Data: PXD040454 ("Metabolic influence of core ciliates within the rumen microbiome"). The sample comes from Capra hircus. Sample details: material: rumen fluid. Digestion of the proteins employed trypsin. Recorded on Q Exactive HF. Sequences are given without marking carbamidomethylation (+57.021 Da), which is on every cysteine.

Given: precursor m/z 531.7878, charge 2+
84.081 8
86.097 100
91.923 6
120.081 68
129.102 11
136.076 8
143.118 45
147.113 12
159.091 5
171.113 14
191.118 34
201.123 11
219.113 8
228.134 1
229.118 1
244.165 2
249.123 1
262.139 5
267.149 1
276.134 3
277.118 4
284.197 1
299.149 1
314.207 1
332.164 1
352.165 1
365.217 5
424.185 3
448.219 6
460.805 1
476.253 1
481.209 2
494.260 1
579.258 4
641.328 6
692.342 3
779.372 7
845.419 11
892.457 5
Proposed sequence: GILSLMWDK, probability 0.99
Formula: C49H79N11O13S | Monoisotopic mass: 1061.5580 Da | Mass error: +2.9 ppm | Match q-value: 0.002 | From protein: VWFD domain-containing protein (A0A8C2NQE2) | Residues: 130-138 | Protein's organism: Capra hircus | Precursor neutral mass: 1061.561 Da | Order not shown by the fragments: G1-I2
Peak assignments: imm(K-NH3) (84.081); imm(L/I) (86.097); y1-H2O (129.102); a2 (143.118); y1 (147.113); imm(W) (159.091); b2 (171.113); internal LS (201.123); y2 (262.139); b3 (284.197); internal ILS (314.207); internal SLM (332.164); y3 (448.219); y4 (579.258); y5 (692.342); y6 (779.372); y7 (892.457)